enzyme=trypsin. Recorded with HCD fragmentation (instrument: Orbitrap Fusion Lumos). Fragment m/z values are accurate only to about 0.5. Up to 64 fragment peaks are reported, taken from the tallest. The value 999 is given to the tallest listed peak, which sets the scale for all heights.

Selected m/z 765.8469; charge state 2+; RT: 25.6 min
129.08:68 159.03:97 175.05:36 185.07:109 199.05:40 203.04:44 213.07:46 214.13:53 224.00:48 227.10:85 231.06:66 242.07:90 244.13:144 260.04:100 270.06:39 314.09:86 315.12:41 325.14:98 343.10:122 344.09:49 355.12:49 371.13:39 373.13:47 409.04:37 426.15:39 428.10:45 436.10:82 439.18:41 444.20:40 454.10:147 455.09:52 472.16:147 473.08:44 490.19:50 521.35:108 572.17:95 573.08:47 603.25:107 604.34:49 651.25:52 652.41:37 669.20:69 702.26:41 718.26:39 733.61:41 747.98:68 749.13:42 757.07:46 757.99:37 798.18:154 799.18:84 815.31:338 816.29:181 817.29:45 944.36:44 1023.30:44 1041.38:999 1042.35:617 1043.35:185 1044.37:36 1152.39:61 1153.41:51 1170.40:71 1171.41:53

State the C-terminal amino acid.
K (lysine).

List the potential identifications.
TGTTEPEPDTEEPK
ID confidence: 99%
Alternatives: none

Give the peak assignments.
y9: 1041.38
y9+i: 1042.35
y7: 815.31
y7+i: 816.29
b5-H2O: 472.16
y2: 244.13
b4-H2O: 343.10
y9^2: 521.35
y5: 603.25
b3: 260.04
b2: 159.03
b3-H2O: 242.07
y2-NH3: 227.10
y10: 1170.40
y1-H2O: 129.08
y10-H2O: 1152.39
y10+i: 1171.41
b5: 490.19
y3-H2O: 355.12
y5+i: 604.34
y3: 373.13
b5-H2O+i: 473.08
y8: 944.36
y6: 718.26

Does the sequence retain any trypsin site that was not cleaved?
None present.

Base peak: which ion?
The peak at m/z 1041.38 is assigned to y9, which represents the last 9 residues (PEPDTEEPK), charge 1+.

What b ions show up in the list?
b2, b3 and b5.